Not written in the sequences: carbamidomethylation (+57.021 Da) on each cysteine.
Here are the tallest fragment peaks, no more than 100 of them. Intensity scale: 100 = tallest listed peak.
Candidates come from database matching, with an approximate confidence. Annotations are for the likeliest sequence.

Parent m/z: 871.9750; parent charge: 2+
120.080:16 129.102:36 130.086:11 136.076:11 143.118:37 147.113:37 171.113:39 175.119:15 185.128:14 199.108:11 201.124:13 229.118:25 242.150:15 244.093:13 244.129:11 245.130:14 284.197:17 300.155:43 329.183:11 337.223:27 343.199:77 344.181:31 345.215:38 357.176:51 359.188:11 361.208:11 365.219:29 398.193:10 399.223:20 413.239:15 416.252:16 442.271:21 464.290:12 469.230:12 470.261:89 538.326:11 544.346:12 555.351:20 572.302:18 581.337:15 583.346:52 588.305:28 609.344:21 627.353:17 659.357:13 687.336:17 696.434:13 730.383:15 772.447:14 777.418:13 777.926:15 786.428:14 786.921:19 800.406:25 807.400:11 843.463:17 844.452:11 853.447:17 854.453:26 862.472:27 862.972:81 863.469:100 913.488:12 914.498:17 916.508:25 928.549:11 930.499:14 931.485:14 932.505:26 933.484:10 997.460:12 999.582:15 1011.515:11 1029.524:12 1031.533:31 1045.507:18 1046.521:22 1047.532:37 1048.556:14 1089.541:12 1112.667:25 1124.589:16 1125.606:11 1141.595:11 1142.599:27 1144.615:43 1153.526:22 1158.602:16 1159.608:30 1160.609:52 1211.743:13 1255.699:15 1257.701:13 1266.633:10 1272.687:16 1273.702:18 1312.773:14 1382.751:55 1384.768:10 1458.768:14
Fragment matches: nothing assigned
Putative IDs: unassigned
Observed mass: 1741.935 Da

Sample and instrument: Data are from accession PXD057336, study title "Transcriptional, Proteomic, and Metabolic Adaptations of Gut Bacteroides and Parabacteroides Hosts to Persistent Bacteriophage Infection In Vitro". Proteolytic enzyme: trypsin. Instrument and fragmentation method: Orbitrap Exploris 480, HCD.